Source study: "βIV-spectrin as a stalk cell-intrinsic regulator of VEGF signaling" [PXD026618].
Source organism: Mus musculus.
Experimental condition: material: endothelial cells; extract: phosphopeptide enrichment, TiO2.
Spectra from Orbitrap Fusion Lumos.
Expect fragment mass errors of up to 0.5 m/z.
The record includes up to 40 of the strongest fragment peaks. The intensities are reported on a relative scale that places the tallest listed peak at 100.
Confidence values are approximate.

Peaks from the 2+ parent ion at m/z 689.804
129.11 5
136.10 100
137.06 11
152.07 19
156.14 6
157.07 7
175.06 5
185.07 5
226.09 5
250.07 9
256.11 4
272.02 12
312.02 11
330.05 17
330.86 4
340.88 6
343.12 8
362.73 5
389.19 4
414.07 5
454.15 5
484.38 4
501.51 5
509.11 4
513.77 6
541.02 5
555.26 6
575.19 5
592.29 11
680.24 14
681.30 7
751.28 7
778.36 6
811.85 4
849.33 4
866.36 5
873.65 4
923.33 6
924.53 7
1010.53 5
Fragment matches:
| m/z | ion |
|---|---|
| 175.06 | y1 |
| 272.02 | y2 |
| 778.36 | y6 |
| 849.33 | y7 |
| 454.15 | y4-H3PO4 |
| 751.28 | y7-H3PO4 |
| 866.36 | y8-H3PO4 |
| 1010.53 | y10-H3PO4 |
| 129.11 | a2 |
| 330.05 | a4 |
| 680.24 | b8-H2O or y6-H3PO4 |
Top hit: VGNSGDAPELS[Phospho]PR (confidence 99%)
Mods: phosphorylation on S11; Molecular formula: C53H88N17O24P; Theoretical neutral mass: 1377.5926 Da; Backbone bonds with an ion: 4 of 12; Species: Mus musculus; Measured neutral mass: 1377.593 Da; Stretches of unproven order: V1-D6, P8-S11